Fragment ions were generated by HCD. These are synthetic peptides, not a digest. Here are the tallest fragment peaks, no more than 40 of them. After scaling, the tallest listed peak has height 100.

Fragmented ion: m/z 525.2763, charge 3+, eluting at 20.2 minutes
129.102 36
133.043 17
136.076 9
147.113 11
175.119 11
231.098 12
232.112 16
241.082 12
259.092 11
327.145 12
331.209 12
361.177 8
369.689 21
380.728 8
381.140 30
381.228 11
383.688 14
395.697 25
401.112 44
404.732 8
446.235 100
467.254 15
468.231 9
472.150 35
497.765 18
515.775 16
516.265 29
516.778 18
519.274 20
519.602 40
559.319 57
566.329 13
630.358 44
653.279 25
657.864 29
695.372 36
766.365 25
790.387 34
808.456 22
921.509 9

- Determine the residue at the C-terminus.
  Lysine, symbol K.

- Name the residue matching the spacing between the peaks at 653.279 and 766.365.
  That is a gap of 113.086, so it matches leucine or isoleucine (L/I) (residue mass 113.084).

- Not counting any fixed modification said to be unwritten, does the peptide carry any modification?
  Yes; carbamidomethylation on C1.

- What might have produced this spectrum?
  #1 C(cam)VHQQLLEYKQK	99%

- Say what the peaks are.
  147.113: y1
566.329: y4
695.372: y5
808.456: y6
404.732: y6^2
657.864: y10^2
653.279: b5
327.145: b5^2
766.365: b6
383.688: b6^2
129.102: y1-H2O
133.043: a1
232.112: a2
519.274: precursor-H2O^3
519.602: precursor-NH3^3
136.076: imm(Y)

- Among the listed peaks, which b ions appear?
  b5 and b6.